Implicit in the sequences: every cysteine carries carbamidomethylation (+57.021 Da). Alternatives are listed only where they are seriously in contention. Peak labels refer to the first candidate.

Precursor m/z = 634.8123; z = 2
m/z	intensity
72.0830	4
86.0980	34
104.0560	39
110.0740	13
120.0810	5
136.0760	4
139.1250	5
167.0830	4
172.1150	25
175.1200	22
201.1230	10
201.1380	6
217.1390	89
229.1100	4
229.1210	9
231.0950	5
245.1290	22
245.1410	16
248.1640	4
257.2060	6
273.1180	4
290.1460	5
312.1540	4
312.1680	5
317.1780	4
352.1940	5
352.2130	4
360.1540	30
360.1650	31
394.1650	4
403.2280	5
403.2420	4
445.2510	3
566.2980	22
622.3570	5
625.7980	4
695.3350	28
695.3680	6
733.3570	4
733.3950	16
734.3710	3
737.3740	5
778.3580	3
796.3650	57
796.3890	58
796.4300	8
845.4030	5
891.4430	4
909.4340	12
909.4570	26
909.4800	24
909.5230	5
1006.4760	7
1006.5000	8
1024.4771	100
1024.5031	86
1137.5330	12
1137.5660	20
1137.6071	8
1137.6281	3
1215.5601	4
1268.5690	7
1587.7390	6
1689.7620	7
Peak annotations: imm(L/I) at 86.0980, imm(Y) at 136.0760, y_1 at 175.1200, a_2 at 217.1390, internal TE at 231.0950, b_2 at 245.1290, y_2-NH3 at 273.1180, y_2 at 290.1460, b_3 at 360.1540, y_3 at 403.2280, y_4 at 566.2980, precursor-H2O^2 at 625.7980, y_5 at 695.3350, y_6-H2O at 778.3580, y_6 at 796.3890, y_7-H2O at 891.4430, y_7 at 909.4570, y_8-H2O at 1006.4760, y_8 at 1024.5031, y_9 at 1137.5660
Proposed peptides:
* MLDLTEYLDR: near certain, 99%
Modifications: none; Formula: C55H89N13O19S; Error: -1.4 ppm; Backbone bonds with an ion: 9 of 9; Measured neutral mass: 1267.610 Da

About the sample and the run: The sample was taken from Streptomyces globisporus. Experimental condition: material: mycelium; setting: rhizosphere isolate of wild medicinal plants; medium: ISP-4 broth; time: 3 days growth; extract: intracellular proteins, tryptic digest. Proteolysis: trypsin. Note that the instrument was TripleTOF 5600.